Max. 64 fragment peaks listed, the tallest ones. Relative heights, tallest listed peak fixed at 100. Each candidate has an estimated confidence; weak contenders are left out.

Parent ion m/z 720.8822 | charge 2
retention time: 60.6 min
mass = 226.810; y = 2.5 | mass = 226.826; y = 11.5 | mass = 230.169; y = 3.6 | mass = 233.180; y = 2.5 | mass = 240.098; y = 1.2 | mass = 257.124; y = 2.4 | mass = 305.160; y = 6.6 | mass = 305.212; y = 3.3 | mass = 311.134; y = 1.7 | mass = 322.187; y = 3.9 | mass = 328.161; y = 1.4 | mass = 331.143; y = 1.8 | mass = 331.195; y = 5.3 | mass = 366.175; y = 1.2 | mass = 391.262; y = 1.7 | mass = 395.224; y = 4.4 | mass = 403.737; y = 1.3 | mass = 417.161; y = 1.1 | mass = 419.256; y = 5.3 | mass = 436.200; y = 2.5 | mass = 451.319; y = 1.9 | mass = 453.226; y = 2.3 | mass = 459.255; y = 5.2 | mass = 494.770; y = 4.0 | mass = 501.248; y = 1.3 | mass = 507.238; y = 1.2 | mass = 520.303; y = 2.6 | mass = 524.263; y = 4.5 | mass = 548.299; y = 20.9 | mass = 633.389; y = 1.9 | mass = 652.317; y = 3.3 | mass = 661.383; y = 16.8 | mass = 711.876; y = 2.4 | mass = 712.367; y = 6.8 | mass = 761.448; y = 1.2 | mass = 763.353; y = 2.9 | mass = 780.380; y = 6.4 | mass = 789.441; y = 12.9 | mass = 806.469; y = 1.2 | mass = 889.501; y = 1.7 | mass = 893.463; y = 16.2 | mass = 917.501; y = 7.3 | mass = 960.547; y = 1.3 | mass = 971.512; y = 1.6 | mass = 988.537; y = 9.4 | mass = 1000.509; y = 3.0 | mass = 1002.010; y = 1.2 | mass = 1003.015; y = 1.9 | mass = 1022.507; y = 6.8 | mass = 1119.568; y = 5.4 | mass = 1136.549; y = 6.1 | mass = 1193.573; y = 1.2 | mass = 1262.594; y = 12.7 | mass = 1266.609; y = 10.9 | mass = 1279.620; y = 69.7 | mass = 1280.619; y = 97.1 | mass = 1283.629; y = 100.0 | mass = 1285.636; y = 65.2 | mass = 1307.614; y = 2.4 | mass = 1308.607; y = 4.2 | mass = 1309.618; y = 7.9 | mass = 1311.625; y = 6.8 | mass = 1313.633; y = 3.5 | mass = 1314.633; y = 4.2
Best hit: [TMTpro]-NEIQQAMFR
Estimated probability: 99%
Modifications: a TMTpro tag on the N-terminus
Monoisotopic mass: 1439.7516 Da
Matched intensity: 27%
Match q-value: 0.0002
Source protein: Aspartate--tRNA(Asp/Asn) ligase (aspS, Q6MI59)
Position in protein: 538-546
Neutral mass: 1439.750 Da
Order not shown by the fragments: F8-R9
Labelled peaks:
305.160 y2-NH3+
305.212 tag ion
322.187 y2+
328.161 QQA internal
331.143 QAM internal
391.262 a1+
419.256 b1+
436.200 y3-NH3+
453.226 y3+
507.238 y4-NH3+
520.303 a2+
524.263 y4+
548.299 b2+
633.389 a3+
652.317 y5+
661.383 b3+
711.876 precursor-H2O++
712.367 precursor-NH3++
761.448 a4+
763.353 y6-NH3+
780.380 y6+
789.441 b4+
889.501 a5+
893.463 y7+
917.501 b5+
960.547 a6+
971.512 b6-NH3+
988.537 b6+
1022.507 y8+
1119.568 b7+

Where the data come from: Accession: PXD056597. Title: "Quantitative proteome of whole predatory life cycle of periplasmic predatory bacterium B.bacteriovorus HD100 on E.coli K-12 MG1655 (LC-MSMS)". The biological source of the sample is Bdellovibrio bacteriovorus HD100. Conditions of this sample: strain: HD100 and K-12 MG1655; material: cell pellet; genotype: wild type; medium: Ca/HEPES buffer. Digestion was done with trypsin. Instrument: Orbitrap Fusion Lumos.